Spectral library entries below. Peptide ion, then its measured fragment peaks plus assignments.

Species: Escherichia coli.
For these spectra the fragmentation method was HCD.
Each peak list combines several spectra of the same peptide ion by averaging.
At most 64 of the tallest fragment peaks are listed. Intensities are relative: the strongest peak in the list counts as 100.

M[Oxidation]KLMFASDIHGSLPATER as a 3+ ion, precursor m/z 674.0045
120.081 16 immonium F
129.102 20
147.113 6
169.133 5
171.113 9
174.160 3
175.119 6 y1
217.136 7 internal-LM-CO
225.160 4
245.132 12 internal-LM
246.181 3
251.120 3
270.181 22
341.255 5
343.161 4
360.187 6
365.218 4
369.249 9
383.264 10
392.199 7 internal-LMF
421.170 5 internal-FASD
463.237 4 internal-LMFA
484.252 6 y9^2+
540.792 4 y10^2+
565.298 4
573.299 19 y5
574.353 5
641.823 6 y12^2+
677.341 6 y13^2+
686.392 4
689.384 7
696.339 6
750.875 19 y14^2+
760.423 8
767.375 4
773.415 6 y7
778.380 4
816.397 7 y15^2+
830.436 34 y8
859.491 4
860.497 4
863.929 10 y16-H2O^2+
872.460 36
872.936 100 y16^2+
887.433 4
915.438 9
967.494 36 y9
989.530 3
995.459 4
1075.561 5
1076.566 7
1080.580 8 y10
1082.492 6
1129.531 4
1172.573 5
1195.606 6 y11
1205.608 4
1261.627 9
1262.628 18
1282.637 9 y12
1353.671 4 y13
1374.710 3
1375.712 9
1500.739 3 y14
Confidence in the match: high